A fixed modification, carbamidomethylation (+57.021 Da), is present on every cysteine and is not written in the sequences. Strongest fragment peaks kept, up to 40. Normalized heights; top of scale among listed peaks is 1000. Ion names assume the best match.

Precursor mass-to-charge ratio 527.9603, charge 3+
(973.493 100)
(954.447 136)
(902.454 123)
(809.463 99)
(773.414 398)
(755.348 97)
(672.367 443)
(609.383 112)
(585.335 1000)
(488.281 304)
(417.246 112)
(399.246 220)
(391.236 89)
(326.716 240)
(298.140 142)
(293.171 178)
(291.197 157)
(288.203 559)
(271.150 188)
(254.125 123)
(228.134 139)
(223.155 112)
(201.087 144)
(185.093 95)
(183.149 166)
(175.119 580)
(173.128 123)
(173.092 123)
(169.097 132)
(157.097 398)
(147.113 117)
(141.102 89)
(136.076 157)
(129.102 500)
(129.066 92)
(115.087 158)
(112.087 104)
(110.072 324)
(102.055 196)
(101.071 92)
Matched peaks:
175.119 → y1 +R
288.203 → y2 +I
417.246 → y3 +E
488.281 → y4 +A
585.335 → y5 +P
293.171 → y5^2
672.367 → y6 +S
773.414 → y7 +T
902.454 → y8 +E
973.493 → y9 +A
271.150 → b2 +NR
399.246 → b3 +K
609.383 → b5 +PL
809.463 → b7 +AE
254.125 → b2-NH3
141.102 → int(PA-CO)
157.097 → int(SP-CO)
169.097 → int(PA)
173.092 → int(AE-CO)
185.093 → int(SP)
201.087 → int(AE)
298.140 → int(PAE)
102.055 → imm E
112.087 → imm R-NH3
Candidate: NRKPLAETSPAEIR [0.99]
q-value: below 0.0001; Protein match: Gluconate 5-dehydrogenase (L490_4796, A0ABR4REZ2); Precursor neutral mass: 1580.859 Da; Order taken from the database: N1-R2, P4-L5

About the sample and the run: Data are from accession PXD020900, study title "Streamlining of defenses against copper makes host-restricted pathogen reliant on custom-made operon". Species of origin: Bordetella bronchiseptica. French press lysis; ultracentrifugation into soluble and insoluble fractions; short SDS-PAGE stacking, one gel slice per sample, in-gel trypsin digestion; nanoLC C18 500 mm, 170 min gradient; Q Exactive HCD top-15 DDA. The sample: material: cells; medium: Stainer-Scholte medium. Proteolysis was carried out with trypsin. The mass spectrometer was Q Exactive.